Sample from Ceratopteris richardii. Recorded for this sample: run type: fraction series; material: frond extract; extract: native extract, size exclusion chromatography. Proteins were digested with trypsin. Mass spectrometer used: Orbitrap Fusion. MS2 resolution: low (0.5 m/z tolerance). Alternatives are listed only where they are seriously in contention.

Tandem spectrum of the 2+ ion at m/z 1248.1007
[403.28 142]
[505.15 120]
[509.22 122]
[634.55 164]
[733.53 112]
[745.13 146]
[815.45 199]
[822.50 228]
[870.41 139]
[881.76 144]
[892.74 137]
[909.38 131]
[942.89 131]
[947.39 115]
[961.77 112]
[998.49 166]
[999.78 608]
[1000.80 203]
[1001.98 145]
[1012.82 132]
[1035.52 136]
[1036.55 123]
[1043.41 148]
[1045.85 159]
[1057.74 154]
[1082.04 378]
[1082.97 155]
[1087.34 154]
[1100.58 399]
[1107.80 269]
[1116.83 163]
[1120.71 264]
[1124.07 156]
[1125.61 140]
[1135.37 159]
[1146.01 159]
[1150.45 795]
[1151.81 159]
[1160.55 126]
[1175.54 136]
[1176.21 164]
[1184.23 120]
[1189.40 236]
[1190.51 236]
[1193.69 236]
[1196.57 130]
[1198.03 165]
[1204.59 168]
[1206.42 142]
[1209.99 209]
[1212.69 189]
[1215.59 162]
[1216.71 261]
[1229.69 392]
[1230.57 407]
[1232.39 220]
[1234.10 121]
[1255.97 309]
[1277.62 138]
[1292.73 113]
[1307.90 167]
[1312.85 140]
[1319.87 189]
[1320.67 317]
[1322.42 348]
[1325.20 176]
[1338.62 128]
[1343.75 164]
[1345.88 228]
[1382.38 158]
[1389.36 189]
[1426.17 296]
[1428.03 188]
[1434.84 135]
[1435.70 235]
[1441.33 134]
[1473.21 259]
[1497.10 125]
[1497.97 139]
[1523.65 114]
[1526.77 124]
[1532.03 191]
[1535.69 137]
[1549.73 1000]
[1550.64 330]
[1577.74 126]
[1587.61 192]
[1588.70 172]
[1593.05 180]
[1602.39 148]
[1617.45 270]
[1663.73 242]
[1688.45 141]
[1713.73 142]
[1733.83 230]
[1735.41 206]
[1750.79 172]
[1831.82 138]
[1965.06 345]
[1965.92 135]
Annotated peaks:
1549.73,y14
1150.45,y10
1965.06,b18
1550.64,y14+i
1320.67,y12
1733.83,y16
1345.88,b13
815.45,b8-H2O
1587.61,b15
1588.70,b15+i
1750.79,b16
1204.59,y22(2+) or a12
1215.59,b12-NH3
1043.41,b10-H2O
1831.82,y17-NH3
1175.54,b11
1434.84,y13
1965.92,b18+i
Match: SFVEAIDAIDNGINQYDVTDAPK [very strong, 99%]
Mods: none | Molecular formula: C109H167N27O40 | Monoisotopic mass: 2494.1864 Da | Precursor mass error: +0.2 ppm | Explained intensity: 25% | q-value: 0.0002 | Species: Ceratopteris richardii | Neutral mass: 2494.187 Da | Residues whose order the peaks leave open: S1-D7, A8-I9, G12-I13, N14-Q15, D17-V18, T19-K23